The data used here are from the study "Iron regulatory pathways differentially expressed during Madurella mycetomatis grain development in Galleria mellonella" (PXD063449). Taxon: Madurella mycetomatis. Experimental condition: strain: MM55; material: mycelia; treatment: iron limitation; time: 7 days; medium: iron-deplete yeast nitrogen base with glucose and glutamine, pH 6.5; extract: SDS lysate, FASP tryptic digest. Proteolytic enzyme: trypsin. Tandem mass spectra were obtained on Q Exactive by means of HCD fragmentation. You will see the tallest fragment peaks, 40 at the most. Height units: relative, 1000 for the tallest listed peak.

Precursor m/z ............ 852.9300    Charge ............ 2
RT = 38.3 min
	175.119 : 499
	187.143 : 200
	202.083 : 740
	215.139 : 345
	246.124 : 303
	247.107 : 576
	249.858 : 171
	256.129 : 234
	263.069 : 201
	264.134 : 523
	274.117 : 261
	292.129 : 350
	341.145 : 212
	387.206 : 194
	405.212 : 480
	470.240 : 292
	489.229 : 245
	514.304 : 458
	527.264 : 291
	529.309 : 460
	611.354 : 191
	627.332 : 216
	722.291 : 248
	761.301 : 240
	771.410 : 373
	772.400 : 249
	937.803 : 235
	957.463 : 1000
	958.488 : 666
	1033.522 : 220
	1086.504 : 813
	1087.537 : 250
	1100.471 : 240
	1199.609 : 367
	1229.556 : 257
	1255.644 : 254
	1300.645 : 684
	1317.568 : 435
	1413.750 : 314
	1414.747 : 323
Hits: {"QYLTLEGEQNPSAVR": "99%"}
Mods: none
Elemental formula: C73H117N21O26
Intensity explained: 50%
Bonds covered: 8 of 14
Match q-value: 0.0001
Protein: Mitochondrial thiamine pyrophosphate carrier 1 (MMYC01_210191, A0A175VN39)
Location: 220-234
Stretches of unproven order: Q1-Y2, G7-E8, Q9-N10, P11-V14
Interpreted peaks:
m/z 175.119: y1
m/z 187.143: internal LT-CO
m/z 215.139: internal LT
m/z 256.129: internal PSA
m/z 264.134: a2
m/z 274.117: b2-H2O
m/z 292.129: b2
m/z 387.206: b3-H2O
m/z 405.212: b3
m/z 470.240: y9-H2O²⁺
m/z 489.229: b4-NH3
m/z 529.309: y5
m/z 771.410: y7
m/z 957.463: y9
m/z 1086.504: y10
m/z 1199.609: y11
m/z 1300.645: y12